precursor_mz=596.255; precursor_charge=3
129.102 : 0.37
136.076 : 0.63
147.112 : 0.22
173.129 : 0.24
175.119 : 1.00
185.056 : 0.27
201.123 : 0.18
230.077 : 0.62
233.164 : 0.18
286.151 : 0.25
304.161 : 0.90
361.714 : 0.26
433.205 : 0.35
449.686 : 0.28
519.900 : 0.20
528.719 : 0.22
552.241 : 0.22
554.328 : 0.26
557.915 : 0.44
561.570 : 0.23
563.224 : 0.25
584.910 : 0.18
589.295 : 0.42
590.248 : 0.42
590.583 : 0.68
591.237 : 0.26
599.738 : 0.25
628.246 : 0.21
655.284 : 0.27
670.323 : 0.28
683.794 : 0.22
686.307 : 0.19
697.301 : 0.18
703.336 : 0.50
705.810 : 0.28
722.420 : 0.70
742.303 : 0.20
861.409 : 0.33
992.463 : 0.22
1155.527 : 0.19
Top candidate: DNFTAIPEGTNGVEER, carrying a calcium ion in place of two protons (+37.947 Da) at an undetermined site (confidence 90%)
Protein's organism: Mus musculus | Neutral mass: 1785.743 Da
Matched peaks: y1 at 175.119, y2 at 304.161, y3 at 433.205, y5 at 589.295, y6 at 703.336, y8 at 861.409, y10++ at 563.224, y12++ at 655.284, y13++ at 705.810, y14+++ at 519.900, y15+++ at 557.915, b2 at 230.077, y2-H2O at 286.151, y6-NH3 at 686.307, y13-NH3++ at 697.301, prec-H2O+++ at 590.248, prec-NH3+++ at 590.583

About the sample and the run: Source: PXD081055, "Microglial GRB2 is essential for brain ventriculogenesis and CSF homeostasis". The specimen is from Mus musculus. Conditions of this sample: material: whole brain; genotype: wild type (Grb2 fl/fl control). Proteins were subjected to digestion with trypsin. MS instrument: Q Exactive Plus | fragmentation: HCD.